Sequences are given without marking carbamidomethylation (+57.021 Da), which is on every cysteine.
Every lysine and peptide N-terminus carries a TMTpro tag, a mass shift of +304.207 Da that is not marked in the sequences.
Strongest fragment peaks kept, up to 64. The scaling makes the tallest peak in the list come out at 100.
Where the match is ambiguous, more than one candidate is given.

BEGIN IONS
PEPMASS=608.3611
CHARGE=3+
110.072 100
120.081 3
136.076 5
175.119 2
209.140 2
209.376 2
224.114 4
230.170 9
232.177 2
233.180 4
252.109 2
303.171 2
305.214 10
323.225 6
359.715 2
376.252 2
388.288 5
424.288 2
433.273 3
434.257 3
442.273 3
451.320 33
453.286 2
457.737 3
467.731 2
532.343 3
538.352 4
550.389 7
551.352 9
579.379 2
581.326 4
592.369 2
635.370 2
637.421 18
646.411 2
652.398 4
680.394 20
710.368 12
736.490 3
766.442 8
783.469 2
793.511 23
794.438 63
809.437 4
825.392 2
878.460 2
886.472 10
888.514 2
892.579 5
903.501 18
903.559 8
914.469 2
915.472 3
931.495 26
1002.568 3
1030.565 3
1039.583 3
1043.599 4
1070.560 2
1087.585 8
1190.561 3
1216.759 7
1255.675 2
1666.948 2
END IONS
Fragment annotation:
451.320  y1 +K
550.389  y2 +V
637.421  y3 +S
736.490  y4 +V
793.511  y5 +G
892.579  y6 +V
551.352  b2 +FV
680.394  b3 +E
794.438  b4 +N
931.495  b5 +H
1030.565  b6 +V
1087.585  b7 +G
914.469  b5-NH3
457.737  b5-NH3++
1070.560  b7-NH3
1255.675  b9-H2O
424.288  a1
652.398  a3
766.442  a4
903.501  a5
1002.568  a6
224.114  NH-CO internal
252.109  NH internal
110.072  imm. H
120.081  imm. F
305.214  tag ion
Leading candidate: FVENHVGVSVK
Estimated probability: 99%
Modified residues: only the fixed ones
Chemical formula: C71[13C]14H137N17[15N]4O22
Monoisotopic mass: 1822.0598 Da
Error: +0.9 ppm
Share of listed intensity explained: 74%
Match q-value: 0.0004
Protein: Adenylosuccinate synthetase (ADSSL1, A0A9F5IBB7)
Position in protein: 293-303
Species: Python bivittatus

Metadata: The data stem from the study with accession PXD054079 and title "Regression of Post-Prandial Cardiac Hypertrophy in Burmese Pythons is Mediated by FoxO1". Sample organism: Python bivittatus. Sample details: material: heart ventricle tissue; mixed: pooled feeding timepoints (TMT multiplex). Peptides were generated by digestion with trypsin. Data were collected on Q Exactive HF-X. Charge deconvolution was applied to those fragments whose charge was readable.